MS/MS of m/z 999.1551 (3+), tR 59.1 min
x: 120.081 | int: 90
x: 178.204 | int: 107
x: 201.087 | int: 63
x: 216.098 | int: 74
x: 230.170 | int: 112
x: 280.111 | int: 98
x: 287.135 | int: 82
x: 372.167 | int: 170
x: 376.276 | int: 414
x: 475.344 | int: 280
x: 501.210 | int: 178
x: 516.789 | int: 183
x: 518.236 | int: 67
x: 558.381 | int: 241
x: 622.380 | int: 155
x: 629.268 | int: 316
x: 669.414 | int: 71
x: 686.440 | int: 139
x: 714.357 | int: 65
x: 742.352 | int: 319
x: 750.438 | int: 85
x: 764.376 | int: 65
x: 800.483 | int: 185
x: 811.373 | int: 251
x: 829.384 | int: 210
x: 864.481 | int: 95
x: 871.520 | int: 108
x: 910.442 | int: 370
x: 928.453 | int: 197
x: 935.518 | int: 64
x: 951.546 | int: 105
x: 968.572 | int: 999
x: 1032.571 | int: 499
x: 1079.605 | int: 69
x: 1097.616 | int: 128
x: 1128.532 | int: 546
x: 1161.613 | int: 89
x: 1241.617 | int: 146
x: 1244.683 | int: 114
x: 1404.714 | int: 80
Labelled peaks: 120.08: Imm-F, 201.09: AE internal, 216.10: TN internal, 230.17: whole tag, 287.14: TNA internal, 372.17: b3, 376.28: y1, 475.34: y2, 501.21: b4, 516.79: y7(2+), 558.38: y3-64, 622.38: y3, 629.27: b5, 686.44: y4-64, 714.36: a6, 742.35: b6, 750.44: y4, 764.38: b14(2+), 800.48: y5-64, 811.37: b7-18, 829.38: b7, 864.48: y5, 871.52: y6-64, 910.44: b8-18, 928.45: b8, 935.52: y6, 968.57: y7-64, 1032.57: y7, 1097.62: y8-64, 1128.53: b10, 1161.61: y8, 1241.62: b11, 1244.68: y9-64, 1404.71: y10-64
Best hit: AYHEQLSVAEITNAC[+57.0215]FEPANQM[+15.9949]VK[+229.1629]
Confidence: high
Modified residues: carbamidomethylation on C15, oxidation on M22 and a TMT 6/10/11-plex tag on K24
Molecular formula: C127[13C]4H204N33[15N]O42S2
Precursor error: +0.5 ppm
Explained intensity: 93%
Bond coverage: 17 of 23
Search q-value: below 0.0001
Residues whose order the peaks leave open: A1-H3, A9-E10, T12-A14, C15-F16

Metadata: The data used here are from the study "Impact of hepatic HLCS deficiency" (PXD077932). The sample comes from Mus musculus. Experimental condition: run type: fraction series; material: liver; genotype: Hlcs floxed; time: 24 h fasted; tmt mix: eGFP-injected control and iCre-injected Hlcs liver knockout; fraction: 17. Peptides were produced with trypsin as the protease. Tandem mass spectra were obtained on Orbitrap Fusion Lumos by means of HCD fragmentation.